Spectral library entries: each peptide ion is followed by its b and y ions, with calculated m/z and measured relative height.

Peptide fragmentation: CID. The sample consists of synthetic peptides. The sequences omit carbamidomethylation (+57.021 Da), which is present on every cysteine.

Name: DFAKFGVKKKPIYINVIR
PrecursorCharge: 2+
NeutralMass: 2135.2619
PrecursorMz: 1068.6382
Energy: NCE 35
peak_list:
  334.140: 2  # b(3)
  387.271: 2  # y(3)
  462.235: 3  # b(4)
  501.314: 3  # y(4)
  609.303: 10  # b(5)
  614.398: 2  # y(5)
  666.325: 4  # b(6)
  686.445: 1  # y(11)²⁺
  764.490: 3  # y(13)²⁺
  765.393: 17  # b(7)
  777.462: 6  # y(6)
  838.025: 18  # y(14)²⁺
  875.506: 2  # b(15)²⁺
  890.546: 2  # y(7)
  893.488: 14  # b(8)
  902.072: 15  # y(15)²⁺
  925.040: 2  # b(16)²⁺
  937.591: 12  # y(16)²⁺
  981.582: 9  # b(17)²⁺
  987.599: 100  # y(8)
  1011.125: 96  # y(17)²⁺
  1021.583: 29  # b(9)
  1115.693: 69  # y(9)
  1149.678: 28  # b(10)
  1243.788: 59  # y(10)
  1246.731: 1  # b(11)
  1359.815: 2  # b(12)
  1371.883: 45  # y(11)
  1470.952: 7  # y(12)
  1522.878: 2  # b(13)
  1527.973: 26  # y(13)
  1635.962: 2  # b(14)
  1675.042: 12  # y(14)
  1962.157: 4  # b(17)

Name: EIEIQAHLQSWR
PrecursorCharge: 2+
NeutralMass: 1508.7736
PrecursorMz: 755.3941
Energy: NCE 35
peak_list:
  243.134: 5  # b(2)
  361.198: 9  # y(2)
  372.177: 20  # b(3)
  413.720: 4  # y(6)²⁺
  448.230: 39  # y(3)
  449.238: 10  # y(7)²⁺
  467.753: 3  # b(8)²⁺
  485.261: 6  # b(4)
  513.267: 7  # y(8)²⁺
  569.809: 55  # y(9)²⁺
  576.289: 60  # y(4)
  613.319: 5  # b(5)
  634.331: 62  # y(10)²⁺
  668.338: 1  # b(11)²⁺
  684.356: 14  # b(6)
  689.373: 61  # y(5)
  690.873: 29  # y(11)²⁺
  821.415: 21  # b(7)
  826.432: 95  # y(6)
  897.469: 100  # y(7)
  934.499: 31  # b(8)
  1025.528: 83  # y(8)
  1062.558: 29  # b(9)
  1138.612: 17  # y(9)
  1149.590: 5  # b(10)
  1267.654: 11  # y(10)
  1335.669: 6  # b(11)

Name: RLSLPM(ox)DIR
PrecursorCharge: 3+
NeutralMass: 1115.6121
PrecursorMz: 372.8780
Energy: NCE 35
peak_list:
  175.119: 2  # y(1)
  270.192: 2  # b(2)
  284.184: 9  # b(5)²⁺
  288.203: 10  # y(2)
  324.163: 100  # y(5)²⁺
  357.224: 17  # b(3)
  403.230: 13  # y(3)
  415.215: 3  # b(7)²⁺
  470.309: 69  # b(4)
  471.758: 19  # b(8)²⁺
  550.265: 8  # y(4)
  647.318: 9  # y(5)

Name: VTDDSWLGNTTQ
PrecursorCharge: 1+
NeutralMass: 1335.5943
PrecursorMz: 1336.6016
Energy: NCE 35
peak_list:
  431.177: 2  # b(4)
  520.236: 9  # y(5)
  633.320: 80  # y(6)
  704.289: 19  # b(6)
  817.373: 100  # b(7)
  819.400: 40  # y(7)
  874.394: 32  # b(8)
  906.432: 24  # y(8)
  988.437: 71  # b(9)
  1021.458: 5  # y(9)
  1089.485: 100  # b(10)
  1136.485: 29  # y(10)
  1190.532: 54  # b(11)
  1237.533: 4  # y(11)

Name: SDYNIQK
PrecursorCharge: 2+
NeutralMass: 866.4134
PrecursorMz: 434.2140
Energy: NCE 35
peak_list:
  147.113: 13  # y(1)
  203.066: 38  # b(2)
  275.171: 6  # y(2)
  333.184: 6  # y(5)²⁺
  366.130: 8  # b(3)
  388.255: 11  # y(3)
  390.698: 5  # y(6)²⁺
  480.173: 6  # b(4)
  502.298: 18  # y(4)
  593.257: 12  # b(5)
  665.362: 100  # y(5)
  721.315: 14  # b(6)
  780.389: 3  # y(6)

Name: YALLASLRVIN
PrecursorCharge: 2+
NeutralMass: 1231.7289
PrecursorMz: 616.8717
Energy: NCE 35
peak_list:
  235.108: 14  # b(2)
  246.145: 11  # y(2)
  345.213: 6  # y(3)
  348.192: 29  # b(3)
  443.279: 3  # y(8)²⁺
  444.769: 9  # b(8)²⁺
  461.276: 29  # b(4)
  494.303: 51  # b(9)²⁺
  499.821: 31  # y(9)²⁺
  501.314: 49  # y(4)
  532.313: 40  # b(5)
  550.845: 74  # b(10)²⁺
  701.430: 71  # y(6)
  732.429: 14  # b(7)
  772.468: 77  # y(7)
  885.552: 31  # y(8)
  888.530: 29  # b(8)
  987.599: 100  # b(9)
  998.636: 14  # y(9)
  1100.683: 86  # b(10)

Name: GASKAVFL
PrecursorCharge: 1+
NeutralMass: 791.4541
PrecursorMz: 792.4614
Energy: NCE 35
peak_list:
  279.170: 1  # y(2)
  344.193: 6  # b(4)
  415.230: 16  # b(5)
  514.298: 86  # b(6)
  577.371: 5  # y(5)
  661.367: 100  # b(7)
  664.403: 8  # y(6)

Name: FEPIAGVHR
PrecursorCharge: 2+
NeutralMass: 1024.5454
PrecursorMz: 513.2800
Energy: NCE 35
peak_list:
  175.119: 2  # y(1)
  277.118: 9  # b(2)
  312.178: 2  # y(2)
  374.171: 1  # b(3)
  375.224: 100  # y(7)²⁺
  411.246: 1  # y(3)
  439.746: 1  # y(8)²⁺
  468.268: 8  # y(4)
  487.255: 29  # b(4)
  539.305: 15  # y(5)
  558.292: 4  # b(5)
  652.389: 3  # y(6)
  714.382: 1  # b(7)
  749.442: 33  # y(7)
  851.441: 1  # b(8)